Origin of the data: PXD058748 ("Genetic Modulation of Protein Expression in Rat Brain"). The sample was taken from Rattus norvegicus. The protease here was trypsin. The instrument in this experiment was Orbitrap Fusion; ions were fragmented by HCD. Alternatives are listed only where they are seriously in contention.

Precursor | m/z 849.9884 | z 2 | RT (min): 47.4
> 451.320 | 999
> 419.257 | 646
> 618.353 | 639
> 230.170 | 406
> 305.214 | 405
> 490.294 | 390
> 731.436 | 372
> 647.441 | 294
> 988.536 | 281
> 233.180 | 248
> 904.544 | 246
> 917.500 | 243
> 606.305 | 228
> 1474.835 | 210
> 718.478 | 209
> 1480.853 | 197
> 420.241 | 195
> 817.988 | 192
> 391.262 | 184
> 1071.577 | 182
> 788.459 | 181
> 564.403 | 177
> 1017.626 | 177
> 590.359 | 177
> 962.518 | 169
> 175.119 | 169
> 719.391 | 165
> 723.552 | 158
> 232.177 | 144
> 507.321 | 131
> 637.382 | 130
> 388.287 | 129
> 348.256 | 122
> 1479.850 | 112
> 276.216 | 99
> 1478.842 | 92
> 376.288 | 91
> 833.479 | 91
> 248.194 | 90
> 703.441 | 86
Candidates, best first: {"[TMTpro]-NAQLGEAM[Oxidation]IK[TMTpro]": 0.99}
Modified residues: a TMTpro tag on the N-terminus, oxidation on M8 and a TMTpro tag on K10 | Chemical formula: C61[13C]14H129N15[15N]4O22S | Matched intensity: 64% | Bonds covered: 9 of 9 | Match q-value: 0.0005 | Organism: Rattus norvegicus
Annotation: y1 at 451.320 | y2 at 564.403 | b1 at 419.257 | b2 at 490.294 | b3 at 618.353 | b4 at 731.436 | b5 at 788.459 | b6 at 917.500 | b7 at 988.536 | y3-CH4SO at 647.441 | y4-CH4SO at 718.478 | y6-CH4SO at 904.544 | y7-CH4SO at 1017.626 | b8-CH4SO at 1071.577 | a1 at 391.262 | a3 at 590.359 | a4 at 703.441 | parent-CH4SO²⁺ at 817.988 | intact tag at 305.214